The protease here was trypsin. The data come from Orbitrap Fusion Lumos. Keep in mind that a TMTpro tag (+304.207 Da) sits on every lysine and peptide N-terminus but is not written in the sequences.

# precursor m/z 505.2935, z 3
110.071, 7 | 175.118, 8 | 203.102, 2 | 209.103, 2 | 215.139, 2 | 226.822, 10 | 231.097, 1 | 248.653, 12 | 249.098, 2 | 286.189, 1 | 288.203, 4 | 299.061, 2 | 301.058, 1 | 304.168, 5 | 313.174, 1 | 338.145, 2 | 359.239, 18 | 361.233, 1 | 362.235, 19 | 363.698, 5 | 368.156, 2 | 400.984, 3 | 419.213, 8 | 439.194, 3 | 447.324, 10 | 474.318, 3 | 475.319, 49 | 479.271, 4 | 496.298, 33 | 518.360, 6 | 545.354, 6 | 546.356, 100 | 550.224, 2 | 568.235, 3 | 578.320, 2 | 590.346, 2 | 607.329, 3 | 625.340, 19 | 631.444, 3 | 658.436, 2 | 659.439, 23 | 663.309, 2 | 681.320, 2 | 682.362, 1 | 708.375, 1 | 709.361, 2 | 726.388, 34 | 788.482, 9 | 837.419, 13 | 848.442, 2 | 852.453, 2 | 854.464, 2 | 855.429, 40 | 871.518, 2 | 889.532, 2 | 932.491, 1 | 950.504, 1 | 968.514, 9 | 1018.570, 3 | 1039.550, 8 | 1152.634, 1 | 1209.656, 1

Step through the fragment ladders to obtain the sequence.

The precursor appears at m/z 505.2935 with charge 3+; its neutral mass is 1512.859 Da.

y series, C-terminal residue first, counted from water plus a proton (19.018):
y1 175.118: +156.100 = R
y2 288.203: +113.085 = L/I
y3 359.239: +71.036 = A
y4 496.298: +137.059 = H
y5 625.340: +129.042 = E
y6 726.388: +101.048 = T
y7 855.429: +129.041 = E
y8 968.514: +113.085 = L/I
y9 1039.550: +71.036 = A
y10 1152.634: +113.084 = L/I
Interval from the last y ion to the full peptide (MH+): 361.23 = G with the terminal +304.21

b ions in order from the N-terminus, measured from a proton (1.007):
b1 362.235: +361.228 = G with the terminal +304.21
b2 475.319: +113.084 = L/I
b3 546.356: +71.037 = A
b4 659.439: +113.083 = L/I
b5 788.482: +129.043 = E
b6 889.532: +101.050 = T
b7 1018.570: +129.038 = E

Answer: the peptide is GIAIETEHAIR, with calculated mass 1512.858 Da. The mass differences alone cannot distinguish L from I.

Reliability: very strong
Matched peaks: 110.071 -> imm(H); 175.118 -> y1+; 203.102 -> ET-CO internal; 209.103 -> HA internal; 231.097 -> ET internal; 248.653 -> y4++; 288.203 -> y2+; 304.168 -> y5-H2O++; 313.174 -> y5++; 338.145 -> EHA internal; 359.239 -> y3+; 362.235 -> b1+; 363.698 -> y6++; 368.156 -> TEH internal; 419.213 -> y7-H2O++; 439.194 -> TEHA internal; 447.324 -> a2+; 475.319 -> b2+; 479.271 -> y4-NH3+; 496.298 -> y4+; 518.360 -> a3+; 546.356 -> b3+; 578.320 -> b8++; 607.329 -> y5-H2O+; 625.340 -> y5+; 631.444 -> a4+; 659.439 -> b4+; 708.375 -> y6-H2O+; 709.361 -> y6-NH3+; 726.388 -> y6+; 788.482 -> b5+; 837.419 -> y7-H2O+; 855.429 -> y7+; 871.518 -> b6-H2O+; 889.532 -> b6+; 950.504 -> y8-H2O+; 968.514 -> y8+; 1018.570 -> b7+; 1039.550 -> y9+; 1152.634 -> y10+